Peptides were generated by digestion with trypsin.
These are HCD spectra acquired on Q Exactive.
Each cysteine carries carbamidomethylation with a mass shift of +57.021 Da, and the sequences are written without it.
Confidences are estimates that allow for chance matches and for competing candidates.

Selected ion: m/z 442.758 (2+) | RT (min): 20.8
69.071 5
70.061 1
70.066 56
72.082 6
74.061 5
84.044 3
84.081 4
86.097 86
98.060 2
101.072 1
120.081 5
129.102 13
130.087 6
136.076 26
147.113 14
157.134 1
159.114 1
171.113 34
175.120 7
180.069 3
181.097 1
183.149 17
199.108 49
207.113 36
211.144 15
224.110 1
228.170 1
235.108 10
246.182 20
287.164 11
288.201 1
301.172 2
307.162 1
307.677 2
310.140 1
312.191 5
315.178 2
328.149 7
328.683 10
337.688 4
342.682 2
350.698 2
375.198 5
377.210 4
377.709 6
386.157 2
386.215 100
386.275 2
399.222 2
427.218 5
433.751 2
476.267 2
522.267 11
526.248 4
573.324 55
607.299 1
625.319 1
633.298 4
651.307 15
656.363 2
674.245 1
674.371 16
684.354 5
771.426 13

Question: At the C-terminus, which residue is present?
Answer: K (lysine).

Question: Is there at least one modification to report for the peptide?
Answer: None.

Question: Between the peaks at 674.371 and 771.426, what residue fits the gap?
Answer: The gap comes to 97.055. The residue that fits is proline (P), residue mass 97.053.

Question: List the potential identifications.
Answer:
1. IPTPTEVK (near certain)

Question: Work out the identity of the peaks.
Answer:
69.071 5 ?
70.061 1 ?
70.066 56 Imm-P
72.082 6 Imm-V
74.061 5 Imm-T
84.044 3 Imm-E-H2O
84.081 4 Imm-K-NH3
86.097 86 Imm-L/I
98.060 2 ?
101.072 1 ?
120.081 5 ?
129.102 13 y1-H2O
130.087 6 y1-NH3
136.076 26 ?
147.113 14 y1
157.134 1 ?
159.114 1 ?
171.113 34 internal PT-CO
175.120 7 ?
180.069 3 ?
181.097 1 internal PT-H2O
183.149 17 a2
199.108 49 internal PT
207.113 36 ?
211.144 15 b2
224.110 1 ?
228.170 1 y2-H2O
235.108 10 ?
246.182 20 y2
287.164 11 y5²⁺
288.201 1 ?
301.172 2 ?
307.162 1 ?
307.677 2 ?
310.140 1 internal PTE-H2O
312.191 5 b3
315.178 2 ?
328.149 7 internal PTE
328.683 10 y6-H2O²⁺
337.688 4 y6²⁺
342.682 2 ?
350.698 2 ?
375.198 5 ?
377.210 4 y7-H2O²⁺
377.709 6 ?
386.157 2 ?
386.215 100 y7²⁺
386.275 2 ?
399.222 2 ?
427.218 5 internal PTEV
433.751 2 precursor-H2O²⁺
476.267 2 y4
522.267 11 ?
526.248 4 internal PTPTE
573.324 55 y5
607.299 1 ?
625.319 1 internal PTPTEV
633.298 4 ?
651.307 15 ?
656.363 2 y6-H2O
674.245 1 ?
674.371 16 y6
684.354 5 ?
771.426 13 y7

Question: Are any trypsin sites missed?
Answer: There are none.

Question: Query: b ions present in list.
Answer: b2 and b3.

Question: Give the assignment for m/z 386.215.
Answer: The ion y7²⁺ accounts for m/z 386.215: the last 7 residues (PTPTEVK), charge 2+.